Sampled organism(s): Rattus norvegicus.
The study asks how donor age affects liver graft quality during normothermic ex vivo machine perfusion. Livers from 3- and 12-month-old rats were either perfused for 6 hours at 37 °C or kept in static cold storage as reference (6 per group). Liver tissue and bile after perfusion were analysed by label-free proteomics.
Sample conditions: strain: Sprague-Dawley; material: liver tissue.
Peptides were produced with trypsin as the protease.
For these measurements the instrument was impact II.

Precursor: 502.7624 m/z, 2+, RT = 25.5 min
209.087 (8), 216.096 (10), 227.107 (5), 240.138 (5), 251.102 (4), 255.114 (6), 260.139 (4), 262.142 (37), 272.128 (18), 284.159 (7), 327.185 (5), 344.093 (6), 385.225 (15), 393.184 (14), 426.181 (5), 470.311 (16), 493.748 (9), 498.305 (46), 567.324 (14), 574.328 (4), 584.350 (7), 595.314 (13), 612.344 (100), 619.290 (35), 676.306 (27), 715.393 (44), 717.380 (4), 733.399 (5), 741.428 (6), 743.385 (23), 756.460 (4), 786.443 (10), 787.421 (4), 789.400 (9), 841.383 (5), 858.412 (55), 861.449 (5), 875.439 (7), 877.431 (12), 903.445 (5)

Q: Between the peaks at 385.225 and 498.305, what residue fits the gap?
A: The residue mass of leucine or isoleucine (L/I) is 113.084, which matches the gap of 113.080.

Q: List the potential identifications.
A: RDILNMDK
Match confidence: very strong, 99%

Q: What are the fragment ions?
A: 255.114 -> b2-NH3, 262.142 -> y2, 385.225 -> b3, 393.184 -> y3, 470.311 -> a4, 498.305 -> b4, 595.314 -> b5-NH3, 612.344 -> b5, 715.393 -> y6-H2O, 733.399 -> y6, 743.385 -> b6, 841.383 -> b7-NH3, 858.412 -> b7